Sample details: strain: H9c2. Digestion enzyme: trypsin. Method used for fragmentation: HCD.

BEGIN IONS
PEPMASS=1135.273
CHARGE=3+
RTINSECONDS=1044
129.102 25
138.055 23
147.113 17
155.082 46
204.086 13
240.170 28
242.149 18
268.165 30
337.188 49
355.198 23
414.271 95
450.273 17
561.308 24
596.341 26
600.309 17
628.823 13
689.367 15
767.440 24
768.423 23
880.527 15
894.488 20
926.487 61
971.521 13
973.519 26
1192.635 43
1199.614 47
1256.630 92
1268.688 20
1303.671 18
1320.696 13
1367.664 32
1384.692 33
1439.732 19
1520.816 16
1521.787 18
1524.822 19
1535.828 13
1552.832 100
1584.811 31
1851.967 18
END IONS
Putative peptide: GSLGATGELKGPSIGGGLPGISIQGPEGNLQM[Oxidation]PGIK, 0.90
Molecular formula: C147H247N41O49S
Monoisotopic mass: 3402.7817 Da
Matched intensity: 77%
Cleavages seen: 12 of 35
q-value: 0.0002
Peak assignments: y1-H2O (129.10), y1 (147.11), internal GP (155.08), internal IQ (242.15), internal GLP (268.17), internal GPSI (355.20), y4 (414.27), y5 (561.31), internal PGISIQ (596.34), y11 2+ (600.31), y12 2+ (628.82), y6 (689.37), y18-CH4SO 2+ (894.49), y18 2+ (926.49), b11 (971.52), y9 (973.52), y12-CH4SO (1192.64), y11 (1199.61), y12 (1256.63), b14 (1268.69), y13-CH4SO (1320.70), y13-NH3 (1367.66), y13 (1384.69), y15-CH4SO (1520.82), b18 (1552.83), y15 (1584.81), y18 (1851.97)